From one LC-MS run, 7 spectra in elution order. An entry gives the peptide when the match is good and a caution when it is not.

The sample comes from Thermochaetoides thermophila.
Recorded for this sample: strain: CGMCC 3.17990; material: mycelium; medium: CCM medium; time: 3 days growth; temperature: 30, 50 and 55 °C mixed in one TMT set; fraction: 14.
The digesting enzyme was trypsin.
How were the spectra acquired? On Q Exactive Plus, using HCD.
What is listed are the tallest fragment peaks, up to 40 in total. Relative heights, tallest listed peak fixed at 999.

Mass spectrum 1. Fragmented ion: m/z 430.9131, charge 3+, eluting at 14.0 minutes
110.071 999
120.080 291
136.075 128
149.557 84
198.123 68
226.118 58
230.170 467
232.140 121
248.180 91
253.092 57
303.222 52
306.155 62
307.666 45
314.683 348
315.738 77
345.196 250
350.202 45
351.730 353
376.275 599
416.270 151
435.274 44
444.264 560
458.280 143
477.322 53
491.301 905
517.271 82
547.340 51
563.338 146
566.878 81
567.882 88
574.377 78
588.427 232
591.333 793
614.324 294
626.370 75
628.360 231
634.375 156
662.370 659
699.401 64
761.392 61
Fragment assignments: 376.275 y1; 491.301 y2; 628.360 y3; 314.683 y3^2; 699.401 y4; 350.202 y4^2; 345.196 b1; 444.264 b2; 591.333 b3; 662.370 b4; 416.270 a2; 563.338 a3; 634.375 a4; 253.092 HD internal; 110.071 immonium H; 120.080 immonium F; 230.170 cleaved tag
Peptide candidates:
- [TMT6plex]-DVFAHDK[TMT6plex] as its M+1 isotope	very high
Modifications: a TMT 6/10/11-plex tag on the N-terminus and a TMT 6/10/11-plex tag on K7
Bonds covered: 6 of 6
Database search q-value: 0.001
Taxon: Chaetomium thermophilum
Observed mass: 1289.717 Da (M+1 peak)

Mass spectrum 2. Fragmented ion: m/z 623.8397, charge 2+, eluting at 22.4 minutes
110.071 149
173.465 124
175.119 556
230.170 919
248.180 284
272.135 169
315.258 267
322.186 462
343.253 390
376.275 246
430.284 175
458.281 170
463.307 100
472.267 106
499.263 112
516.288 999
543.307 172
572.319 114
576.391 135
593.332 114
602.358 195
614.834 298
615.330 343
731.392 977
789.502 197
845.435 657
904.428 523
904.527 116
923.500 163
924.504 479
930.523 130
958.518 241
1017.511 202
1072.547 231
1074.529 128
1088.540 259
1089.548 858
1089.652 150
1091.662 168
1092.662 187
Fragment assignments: 175.119 y1; 516.288 y4; 904.428 y7; 343.253 b1; 430.284 b2; 731.392 b4; 845.435 b5; 958.518 b6; 272.135 y2-NH3; 499.263 y4-NH3; 315.258 a1; 930.523 a6; 614.834 p-H2O^2; 615.330 p-NH3^2; 230.170 cleaved tag
Peptide candidates:
- [TMT6plex]-LSWN[Deamidated]NINR	very high
Modifications: a TMT 6/10/11-plex tag on the N-terminus and deamidation on N4
Bonds covered: 6 of 7
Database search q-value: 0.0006
Taxon: Chaetomium thermophilum
Observed mass: 1245.665 Da

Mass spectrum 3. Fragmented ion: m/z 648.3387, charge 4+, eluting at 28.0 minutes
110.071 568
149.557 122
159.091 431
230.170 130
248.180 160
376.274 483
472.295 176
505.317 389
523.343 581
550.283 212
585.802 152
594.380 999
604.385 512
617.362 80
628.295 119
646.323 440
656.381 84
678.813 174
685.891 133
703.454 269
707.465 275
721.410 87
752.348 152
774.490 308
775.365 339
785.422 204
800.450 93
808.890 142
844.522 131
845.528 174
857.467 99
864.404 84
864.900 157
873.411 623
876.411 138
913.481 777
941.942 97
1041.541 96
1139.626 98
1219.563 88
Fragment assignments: 376.274 y1; 523.343 y2; 594.380 y3; 707.465 y4; 844.522 y5; 617.362 y8^2; 685.891 y9^2; 721.410 y10^2; 800.450 y12^2; 857.467 y13^2; 646.323 b4; 775.365 b5; 876.411 b6; 1219.563 b10; 678.813 b11^2; 752.348 b12^2; 808.890 b13^2; 873.411 b14^2; 941.942 b15^2; 628.295 b15^3; 864.404 b14-H2O^2; 864.900 b14-NH3^2; 110.071 immonium H; 230.170 cleaved tag; 845.528 y5+i
Peptide candidates:
- [TMT6plex]-AETDETNGTAHFLEHLAFK[TMT6plex] as its M+1 isotope	very high
Modifications: a TMT 6/10/11-plex tag on the N-terminus and a TMT 6/10/11-plex tag on K19
Bonds covered: 14 of 18
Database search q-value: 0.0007
Taxon: Chaetomium thermophilum
Observed mass: 2589.326 Da (M+1 peak)

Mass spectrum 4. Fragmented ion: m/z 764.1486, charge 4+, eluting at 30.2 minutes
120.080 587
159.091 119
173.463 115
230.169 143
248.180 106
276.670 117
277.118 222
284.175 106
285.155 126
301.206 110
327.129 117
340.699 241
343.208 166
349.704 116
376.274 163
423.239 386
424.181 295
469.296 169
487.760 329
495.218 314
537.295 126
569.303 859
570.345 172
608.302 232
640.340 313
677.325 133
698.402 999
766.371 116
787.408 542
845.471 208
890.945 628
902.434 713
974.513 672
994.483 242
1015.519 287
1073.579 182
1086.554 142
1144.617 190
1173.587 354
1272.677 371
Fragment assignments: 343.208 y3; 569.303 y5; 285.155 y5^2; 640.340 y6; 787.408 y7; 902.434 y8; 1015.519 y9; 1086.554 y10; 1173.587 y11; 890.945 y17^2; 301.206 b1; 469.296 b3; 570.345 b4; 698.402 b5; 845.471 b6; 974.513 b7; 1073.579 b8; 1144.617 b9; 1272.677 b10; 277.118 FE internal; 327.129 PND internal; 424.181 PPND internal; 495.218 PPNDA internal; 608.302 PPNDAI internal; 120.080 immonium F; 230.169 cleaved tag
Peptide candidates:
- [TMT6plex]-APATQFEVAQPPNDAISAIDFAPEAPR as its M+1 isotope	high
Modifications: a TMT 6/10/11-plex tag on the N-terminus
Bonds covered: 17 of 26
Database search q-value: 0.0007
Taxon: Chaetomium thermophilum
Observed mass: 3052.565 Da (M+1 peak)

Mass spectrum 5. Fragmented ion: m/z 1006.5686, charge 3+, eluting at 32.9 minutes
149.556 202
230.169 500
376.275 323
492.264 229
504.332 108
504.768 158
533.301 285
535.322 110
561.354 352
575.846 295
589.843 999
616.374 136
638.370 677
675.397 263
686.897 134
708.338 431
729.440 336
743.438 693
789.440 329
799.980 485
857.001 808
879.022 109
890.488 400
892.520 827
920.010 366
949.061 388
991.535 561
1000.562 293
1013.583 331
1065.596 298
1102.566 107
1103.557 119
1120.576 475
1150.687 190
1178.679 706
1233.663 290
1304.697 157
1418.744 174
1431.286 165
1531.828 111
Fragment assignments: 376.275 y1; 504.332 y2; 561.354 y3; 675.397 y4; 789.440 y5; 890.488 y6; 991.535 y7; 1120.576 y8; 1233.663 y9; 1304.697 y10; 1418.744 y11; 1531.828 y12; 920.010 y15^2; 492.264 b2; 708.338 b4; 1065.596 b5; 533.301 b5^2; 1178.679 b6; 589.843 b6^2; 638.370 b7^2; 686.897 b8^2; 743.438 b9^2; 799.980 b10^2; 857.001 b11^2; 892.520 b12^2; 949.061 b13^2; 1013.583 b14^2; 1102.566 y8-H2O; 1103.557 y8-NH3; 1150.687 a6; 1000.562 p-NH3^3; 535.322 PPILN internal; 230.169 cleaved tag
Peptide candidates:
- [TMT6plex]-FDTDK[TMT6plex]LPPILNALETTNNGQK[TMT6plex] as its M+1 isotope	very high
Modifications: a TMT 6/10/11-plex tag on the N-terminus, a TMT 6/10/11-plex tag on K5 and a TMT 6/10/11-plex tag on K21
Bonds covered: 18 of 20
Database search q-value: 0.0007
Taxon: Chaetomium thermophilum
Observed mass: 3016.684 Da (M+1 peak)

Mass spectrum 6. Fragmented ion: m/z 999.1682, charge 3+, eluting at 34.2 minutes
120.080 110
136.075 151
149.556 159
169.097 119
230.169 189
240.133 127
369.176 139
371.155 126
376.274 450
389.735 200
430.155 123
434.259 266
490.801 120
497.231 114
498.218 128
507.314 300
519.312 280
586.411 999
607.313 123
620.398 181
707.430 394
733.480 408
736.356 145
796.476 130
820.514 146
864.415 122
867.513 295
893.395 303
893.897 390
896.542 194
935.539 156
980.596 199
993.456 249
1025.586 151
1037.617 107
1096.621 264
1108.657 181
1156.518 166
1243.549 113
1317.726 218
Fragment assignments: 376.274 y1; 586.411 y3; 733.480 y4; 896.542 y5; 1025.586 y6; 1096.621 y7; 607.313 b3; 736.356 b4; 864.415 b5; 993.456 b6; 1156.518 b7; 1243.549 b8; 430.155 DENA internal; 120.080 immonium F; 136.075 immonium Y; 230.169 cleaved tag
Peptide candidates:
- [TMT6plex]-M[Oxidation]MVEQEYSIDENAIAEYFPLK[TMT6plex] as its M+1 isotope	low
- [TMT6plex]-MM[Oxidation]VEQEYSIDENAIAEYFPLK[TMT6plex] as its M+1 isotope	low
Taxon: Chaetomium thermophilum
Observed mass: 2994.483 Da (M+1 peak)

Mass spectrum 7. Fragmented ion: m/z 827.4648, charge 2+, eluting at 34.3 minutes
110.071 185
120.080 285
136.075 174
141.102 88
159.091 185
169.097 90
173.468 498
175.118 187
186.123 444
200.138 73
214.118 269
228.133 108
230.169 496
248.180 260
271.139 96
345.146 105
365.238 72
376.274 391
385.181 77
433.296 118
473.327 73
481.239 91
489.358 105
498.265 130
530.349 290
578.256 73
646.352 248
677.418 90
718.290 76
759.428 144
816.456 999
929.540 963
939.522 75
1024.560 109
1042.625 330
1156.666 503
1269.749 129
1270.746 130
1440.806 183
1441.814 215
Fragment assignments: 175.118 y1; 646.352 y6; 759.428 y7; 816.456 y8; 929.540 y9; 1042.625 y10; 1156.666 y11; 1269.749 y12; 1440.806 y14; 214.118 b2; 271.139 b3; 385.181 b4; 498.265 b5; 481.239 b5-NH3; 186.123 a2; 200.138 NL-CO internal; 228.133 NL internal; 1270.746 y12+i; 1441.814 y14+i
Peptide candidates:
- NVGNLNILGIASELAR	very high
Modifications: none
Bonds covered: 10 of 15
Taxon: Chaetomium thermophilum
Observed mass: 1652.915 Da